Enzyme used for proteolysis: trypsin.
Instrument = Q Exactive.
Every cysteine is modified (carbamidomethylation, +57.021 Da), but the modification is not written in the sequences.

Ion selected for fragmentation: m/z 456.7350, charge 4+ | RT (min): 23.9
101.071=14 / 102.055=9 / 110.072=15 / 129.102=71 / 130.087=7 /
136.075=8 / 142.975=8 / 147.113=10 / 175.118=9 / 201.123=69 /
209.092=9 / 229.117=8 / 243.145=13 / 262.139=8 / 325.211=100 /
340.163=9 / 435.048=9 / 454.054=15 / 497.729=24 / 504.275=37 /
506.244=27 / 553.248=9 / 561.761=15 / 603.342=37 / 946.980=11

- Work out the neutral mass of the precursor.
  1822.911 Da, obtained as 4 × (m/z − 1.00728).

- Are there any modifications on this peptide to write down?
  No, none.

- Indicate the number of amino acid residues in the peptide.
  It has 15 residues.

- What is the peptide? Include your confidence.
  DLKQHEDQQVVNKDK - high, 99%

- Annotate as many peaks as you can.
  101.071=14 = immonium Q / 102.055=9 = immonium E / 110.072=15 = immonium H / 129.102=71 = y1-H2O+ / 130.087=7 = y1-NH3+ /
136.075=8 = ? / 142.975=8 = ? / 147.113=10 = y1+ / 175.118=9 = ? / 201.123=69 = a2+ /
209.092=9 = ? / 229.117=8 = b2+ / 243.145=13 = internal-NK / 262.139=8 = y2+ / 325.211=100 = ? /
340.163=9 = ? / 435.048=9 = ? / 454.054=15 = ? / 497.729=24 = b8++ / 504.275=37 = y4+ /
506.244=27 = ? / 553.248=9 = b9-NH3++ / 561.761=15 = b9++ / 603.342=37 = y5+ / 946.980=11 = ?